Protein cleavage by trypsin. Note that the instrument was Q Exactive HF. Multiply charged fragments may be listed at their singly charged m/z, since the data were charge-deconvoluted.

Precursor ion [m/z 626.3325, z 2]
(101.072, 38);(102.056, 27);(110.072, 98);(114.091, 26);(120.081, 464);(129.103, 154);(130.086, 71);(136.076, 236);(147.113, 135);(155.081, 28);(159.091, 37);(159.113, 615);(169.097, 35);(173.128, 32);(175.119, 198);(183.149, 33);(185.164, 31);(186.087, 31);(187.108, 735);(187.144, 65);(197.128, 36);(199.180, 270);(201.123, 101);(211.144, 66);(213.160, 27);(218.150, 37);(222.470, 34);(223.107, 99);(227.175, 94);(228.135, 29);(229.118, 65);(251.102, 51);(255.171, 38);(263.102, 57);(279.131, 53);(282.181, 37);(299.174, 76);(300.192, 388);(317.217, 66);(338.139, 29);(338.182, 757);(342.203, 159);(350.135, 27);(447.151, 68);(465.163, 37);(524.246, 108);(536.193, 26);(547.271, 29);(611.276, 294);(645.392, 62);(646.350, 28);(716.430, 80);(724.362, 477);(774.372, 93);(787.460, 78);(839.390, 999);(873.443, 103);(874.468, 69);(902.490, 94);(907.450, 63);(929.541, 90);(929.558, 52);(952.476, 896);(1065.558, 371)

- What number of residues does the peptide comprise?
  Its length is 11 residues.

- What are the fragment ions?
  {"839.39": "y7", "952.48": "y8", "338.18": "y2", "187.11": "b2", "159.11": "a2", "724.36": "y6", "300.19": "b3", "1065.56": "y9", "611.28": "y5", "199.18": "int II-CO", "136.08": "Y immonium", "175.12": "y1", "342.20": "int IID", "524.25": "y4", "201.12": "int LS", "227.18": "int II", "229.12": "int ID", "282.18": "b3-H2O", "169.10": "b2-H2O", "173.13": "int LS-CO", "185.16": "int VI-CO", "213.16": "int VI", "350.14": "int ADY"}

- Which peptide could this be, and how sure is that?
  SVIIDLSADYR (confidence 99%)

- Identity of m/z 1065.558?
  At m/z 1065.558: y9, corresponding to the last 9 residues (IIDLSADYR), charge 1+.

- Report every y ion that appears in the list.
  y1, y2, y4, y5, y6, y7, y8 and y9.

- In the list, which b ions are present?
  b2 and b3.